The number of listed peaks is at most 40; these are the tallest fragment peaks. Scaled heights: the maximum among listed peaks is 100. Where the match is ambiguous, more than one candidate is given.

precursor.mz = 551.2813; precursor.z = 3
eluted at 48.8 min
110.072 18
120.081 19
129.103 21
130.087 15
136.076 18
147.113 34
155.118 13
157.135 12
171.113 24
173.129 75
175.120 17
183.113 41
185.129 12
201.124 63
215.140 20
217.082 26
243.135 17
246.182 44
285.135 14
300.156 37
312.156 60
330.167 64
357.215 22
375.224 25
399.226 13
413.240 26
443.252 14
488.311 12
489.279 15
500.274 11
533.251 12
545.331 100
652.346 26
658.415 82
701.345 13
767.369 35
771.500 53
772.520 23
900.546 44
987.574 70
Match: HFFTPAAIDYLNSR
ID confidence: 0.90
Runners-up: n/a
Modifications: none; Chemical formula: C77H110N20O21; Calculated monoisotopic mass: 1650.8154 Da; Mass error: +4.0 ppm; Bonds covered: 7 of 13; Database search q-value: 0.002; Stretches of unproven order: H1-F2, F3-T4, P5-A6, A7-I8, L11-S13
Identified fragments: 110.07 Imm-H, 120.08 Imm-F, 136.08 Imm-Y, 175.12 y1, 285.14 b2, 489.28 y4, 533.25 b4, 652.35 y5, 701.35 b6, 767.37 y6
Probable second peptide in the scan: LSELLGIEVK/2 at m/z 550.83, with 147.11 y1, 201.12 b2, 246.18 y2, 330.17 b3, 375.22 y3, 443.25 b4, 488.31 y4, 545.33 y5, 658.42 y6, 771.50 y7, 900.55 y8, 987.57 y9

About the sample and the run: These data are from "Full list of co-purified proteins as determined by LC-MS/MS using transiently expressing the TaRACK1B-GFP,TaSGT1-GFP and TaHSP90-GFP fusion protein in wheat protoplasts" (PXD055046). The sample was sourced from Triticum aestivum. Conditions of this sample: material: protoplasts; genotype: transient expression of TaSGT1-GFP; treatment: bait TaSGT1-GFP; time: 16 h after transfection; extract: immunoprecipitation eluate. The peptides come from proteins digested with trypsin. Fragmentation method: HCD.